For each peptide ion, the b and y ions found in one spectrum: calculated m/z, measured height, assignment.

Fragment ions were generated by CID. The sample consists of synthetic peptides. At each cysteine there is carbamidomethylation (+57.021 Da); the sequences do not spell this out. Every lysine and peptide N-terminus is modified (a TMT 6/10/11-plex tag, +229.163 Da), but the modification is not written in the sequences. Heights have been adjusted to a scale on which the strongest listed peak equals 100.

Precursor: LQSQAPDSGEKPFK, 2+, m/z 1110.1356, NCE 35
343.254	11	b1
376.276	13	y1
471.313	26	b2
523.344	4	y2
558.345	7	b3
620.397	50	y3
625.879	18	y7++
686.403	53	b4
731.919	2	y9++
757.441	57	b5
767.438	7	y10++
800.441	7	b11++
831.467	4	y11++
848.967	3	b12++
854.493	4	b6
874.983	11	y12++
922.501	15	b13++
939.012	10	y13++
969.520	96	b7
977.655	46	y4
1163.719	12	y6
1242.616	29	b10
1250.751	100	y7
1365.778	4	y8
1462.831	73	y9
1533.868	12	y10
1599.874	13	b11
1748.958	8	y12
1843.995	2	b13
1877.017	2	y13

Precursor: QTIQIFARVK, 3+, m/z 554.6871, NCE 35
316.226	2	y3++
351.745	5	y4++
358.229	26	b1
376.276	60	y1
425.279	5	y5++
459.276	19	b2
475.344	49	y2
481.821	7	y6++
545.850	12	y7++
572.361	21	b3
594.359	35	b8++
602.392	16	y8++
631.445	9	y3
643.893	16	b9++
652.916	100	y9++
700.419	49	b4
702.482	5	y4
813.503	33	b5
849.551	5	y5
960.572	7	b6
962.635	5	y6
1031.609	5	b7
1090.693	2	y7

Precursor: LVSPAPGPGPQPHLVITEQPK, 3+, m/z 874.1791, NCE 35
301.197	3	y3++
343.254	22	b1
365.718	1	y4++
376.276	24	y1
416.242	3	y5++
442.323	29	b2
473.328	95	y2
529.355	32	b3
601.387	21	y3
626.407	7	b4
647.390	3	y9++
695.916	47	y10++
697.445	74	b5
730.430	29	y4
732.912	91	b13++
759.946	5	y11++
789.454	79	b14++
794.497	4	b6
808.472	13	y12++
831.477	80	y5
836.983	8	y13++
838.988	100	b15++
851.519	43	b7
885.509	21	y14++
895.530	54	b16++
914.020	6	y15++
944.561	86	y6
946.054	13	b17++
962.546	62	y16++
998.065	9	y17++
1005.593	19	b9
1010.575	37	b18++
1043.630	53	y7
1046.591	31	y18++
1074.604	89	b19++
1090.107	15	y19++
1102.646	2	b10
1123.131	5	b20++
1139.641	25	y20++
1156.714	27	y8
1230.704	51	b11
1293.773	6	y9
1390.826	21	y10
1464.816	2	b13
1518.884	3	y11
1615.937	5	y12
1770.011	2	y14

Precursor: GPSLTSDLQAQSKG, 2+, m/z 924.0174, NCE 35
287.192	4	b1
433.297	9	y2
471.276	9	b3
520.329	19	y3
538.301	2	y8++
584.361	18	b4
648.388	13	y4
685.408	14	b5
719.425	25	y5
772.440	8	b6
780.925	3	y13++
847.484	17	y6
886.501	56	b13++
887.467	100	b7
960.568	78	y7
1000.551	15	b8
1075.594	11	y8
1128.610	24	b9
1162.627	25	y9
1199.647	15	b10
1263.674	31	y10
1327.706	19	b11
1376.758	7	y11
1414.738	6	b12
1463.790	2	y12
1560.843	11	y13

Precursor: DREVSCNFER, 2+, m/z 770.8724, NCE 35
345.197	10	b1
451.230	2	y3
501.298	6	b2
545.761	3	b7++
565.273	4	y4
598.777	100	y9++
619.295	5	b8++
630.341	5	b3
683.817	23	b9++
725.304	25	y5
729.409	2	b4
812.336	5	y6
816.441	1	b5
911.404	10	y7
1040.447	11	y8
1090.515	3	b7
1196.548	5	y9
1237.583	3	b8
1366.626	25	b9

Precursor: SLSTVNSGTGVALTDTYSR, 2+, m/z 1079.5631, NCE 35
317.202	11	b1
425.214	4	y3
430.286	24	b2
517.318	28	b3
526.262	100	y4
618.366	34	b4
641.289	14	y5
717.434	45	b5
721.350	1	y14++
742.337	24	y6
831.477	46	b6
855.421	18	y7
864.924	5	y17++
918.509	22	b7
926.458	47	y8
975.531	18	b8
1025.526	54	y9
1082.548	4	y10
1133.600	17	b10
1183.595	17	y11
1232.668	51	b11
1240.617	36	y12
1303.706	32	b12
1327.649	34	y13
1416.790	20	b13
1441.692	78	y14
1517.837	9	b14
1540.760	22	y15
1632.864	70	b15
1641.808	21	y16
1728.840	36	y17
1733.912	5	b16
1841.924	11	y18
1896.975	3	b17
1984.007	12	b18

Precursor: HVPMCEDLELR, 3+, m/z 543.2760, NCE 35
175.119	2	y1
233.652	2	b2++
282.179	17	b3++
288.203	20	y2
347.699	11	b4++
367.229	22	b1
417.246	8	y3
427.714	18	b5++
466.298	90	b2
467.719	30	y7++
492.236	14	b6++
530.330	14	y4
533.239	1	y8++
549.749	14	b7++
581.765	100	y9++
606.291	4	b8++
631.299	10	y10++
645.357	25	y5
670.812	27	b9++
694.391	18	b4
727.354	3	b10++
774.399	26	y6
854.421	2	b5
934.430	26	y7
1065.470	4	y8
1162.523	2	y9

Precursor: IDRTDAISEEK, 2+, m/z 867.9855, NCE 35
343.254	2	b1
376.276	25	y1
415.732	2	b5++
458.281	19	b2
505.318	21	y2
507.793	1	b7++
510.774	1	y7++
561.298	1	y8++
614.382	6	b3
634.361	7	y3
639.349	63	y9++
680.351	5	b10++
696.862	10	y10++
715.430	5	b4
721.393	17	y4
830.457	94	b5
834.477	9	y5
901.494	7	b6
905.514	100	y6
1014.578	14	b7
1020.541	9	y7
1101.610	2	b8
1121.589	10	y8
1230.653	18	b9
1277.690	17	y9
1359.695	25	b10
1392.717	2	y10